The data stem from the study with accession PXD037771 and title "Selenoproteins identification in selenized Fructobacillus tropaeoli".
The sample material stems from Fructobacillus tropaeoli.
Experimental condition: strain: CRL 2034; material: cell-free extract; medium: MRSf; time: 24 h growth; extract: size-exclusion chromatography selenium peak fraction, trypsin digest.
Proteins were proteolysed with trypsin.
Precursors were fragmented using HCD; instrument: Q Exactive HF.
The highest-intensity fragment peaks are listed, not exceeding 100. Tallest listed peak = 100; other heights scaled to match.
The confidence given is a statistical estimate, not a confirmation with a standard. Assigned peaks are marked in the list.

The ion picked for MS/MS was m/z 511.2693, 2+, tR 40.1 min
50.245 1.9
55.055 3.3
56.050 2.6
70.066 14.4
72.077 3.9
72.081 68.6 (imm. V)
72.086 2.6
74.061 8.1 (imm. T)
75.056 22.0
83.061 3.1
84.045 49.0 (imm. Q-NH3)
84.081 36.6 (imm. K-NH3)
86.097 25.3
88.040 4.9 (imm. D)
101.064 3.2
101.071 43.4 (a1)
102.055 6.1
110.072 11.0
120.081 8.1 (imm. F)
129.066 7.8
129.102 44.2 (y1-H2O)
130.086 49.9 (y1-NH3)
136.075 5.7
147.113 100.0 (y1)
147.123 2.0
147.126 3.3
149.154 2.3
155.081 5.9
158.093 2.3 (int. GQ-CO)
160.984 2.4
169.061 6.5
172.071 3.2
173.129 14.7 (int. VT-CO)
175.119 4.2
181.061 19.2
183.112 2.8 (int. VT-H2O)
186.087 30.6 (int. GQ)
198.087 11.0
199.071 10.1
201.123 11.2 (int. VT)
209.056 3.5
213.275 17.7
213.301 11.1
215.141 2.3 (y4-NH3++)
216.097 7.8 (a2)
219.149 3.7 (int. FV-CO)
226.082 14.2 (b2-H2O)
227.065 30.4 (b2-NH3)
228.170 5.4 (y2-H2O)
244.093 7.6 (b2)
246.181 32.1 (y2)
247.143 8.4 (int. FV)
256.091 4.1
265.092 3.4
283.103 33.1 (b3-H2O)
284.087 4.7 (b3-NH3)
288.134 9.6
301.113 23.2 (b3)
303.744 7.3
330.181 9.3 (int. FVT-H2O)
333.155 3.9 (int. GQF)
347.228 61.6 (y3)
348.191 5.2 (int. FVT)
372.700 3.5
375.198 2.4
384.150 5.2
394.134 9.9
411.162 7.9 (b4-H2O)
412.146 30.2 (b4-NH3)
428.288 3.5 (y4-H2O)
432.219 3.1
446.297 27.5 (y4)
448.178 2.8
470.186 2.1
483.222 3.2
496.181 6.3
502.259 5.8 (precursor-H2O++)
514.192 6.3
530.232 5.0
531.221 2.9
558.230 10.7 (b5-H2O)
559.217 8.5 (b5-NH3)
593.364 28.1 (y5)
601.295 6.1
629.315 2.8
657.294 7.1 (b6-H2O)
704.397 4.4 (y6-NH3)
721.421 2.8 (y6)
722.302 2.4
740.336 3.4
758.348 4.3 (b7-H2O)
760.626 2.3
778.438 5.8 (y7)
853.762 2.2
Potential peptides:
  QDGQFVTVK - 99%
Modified residues: none
Calculated mass: 1020.5240 Da
Error: +0.0 ppm
Intensity explained: 74%
Source protein: Large ribosomal subunit protein uL6 (rplF, A0ABN9YWA8)
Measured neutral mass: 1020.524 Da
Residues the ladder does not order: Q1-D2